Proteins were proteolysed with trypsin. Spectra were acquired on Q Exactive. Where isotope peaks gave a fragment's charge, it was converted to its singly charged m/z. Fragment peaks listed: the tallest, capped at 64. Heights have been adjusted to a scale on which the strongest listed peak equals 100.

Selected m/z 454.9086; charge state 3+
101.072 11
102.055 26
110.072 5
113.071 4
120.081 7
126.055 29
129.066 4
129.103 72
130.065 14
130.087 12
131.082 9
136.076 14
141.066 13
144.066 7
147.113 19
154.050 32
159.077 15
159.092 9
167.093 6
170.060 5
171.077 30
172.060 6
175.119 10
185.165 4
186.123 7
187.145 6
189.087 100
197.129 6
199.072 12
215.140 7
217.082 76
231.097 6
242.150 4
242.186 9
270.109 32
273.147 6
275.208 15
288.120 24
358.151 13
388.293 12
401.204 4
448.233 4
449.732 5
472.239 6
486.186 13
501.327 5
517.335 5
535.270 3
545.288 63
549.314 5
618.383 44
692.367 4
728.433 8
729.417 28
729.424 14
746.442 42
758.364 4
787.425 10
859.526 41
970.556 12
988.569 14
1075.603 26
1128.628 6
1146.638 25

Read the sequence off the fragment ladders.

Precursor record: m/z 454.9086 | charge 3+ | neutral mass 1361.704 Da.

In the y series, reading runs from the C-terminus and begins at water plus a proton (19.018):
y1 147.113: +128.095 = K
y2 275.208: +128.095 = K
y3 388.293: +113.085 = L/I
y4 517.335: +129.042 = E
y5 618.383: +101.048 = T
y6 746.442: +128.059 = Q
y7 859.526: +113.084 = L/I
y8 988.569: +129.043 = E
y9 1075.603: +87.034 = S
y10 1146.638: +71.035 = A
Mass difference, last y ion to MH+: 216.07 = tentatively D + T, or E + S, order unknown

Series: b; read from: N-terminus; start: a proton (1.007):
b2 217.082: +216.075 = tentatively D + T, or E + S, order unknown
b3 288.120: +71.038 = A

Sequence with mass gaps: [gap 216.075]ASELQTELKK. Read L as L or I.

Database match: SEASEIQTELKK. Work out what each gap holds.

216.075 Da is SE, whose residues add up to 216.075.
Whole peptide: calculated 1361.704 Da, measured 1361.704.

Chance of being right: 0.99
Fragment matches:
147.113	y1
275.208	y2
388.293	y3
517.335	y4
618.383	y5
746.442	y6
859.526	y7
988.569	y8
1075.603	y9
1146.638	y10
217.082	b2
288.120	b3
129.103	y1-H2O
130.087	y1-NH3
728.433	y6-H2O
729.417	y6-NH3
970.556	y8-H2O
1128.628	y10-H2O
199.072	b2-H2O
270.109	b3-H2O
486.186	b5-H2O
189.087	a2
131.082	int(AS-CO)
141.066	int(AS-H2O)
159.077	int(AS)
231.097	int(TE)
242.150	int(IQ)
242.186	int(LK)
401.204	int(ASEI)
472.239	int(EIQT)
101.072	Q immonium
102.055	E immonium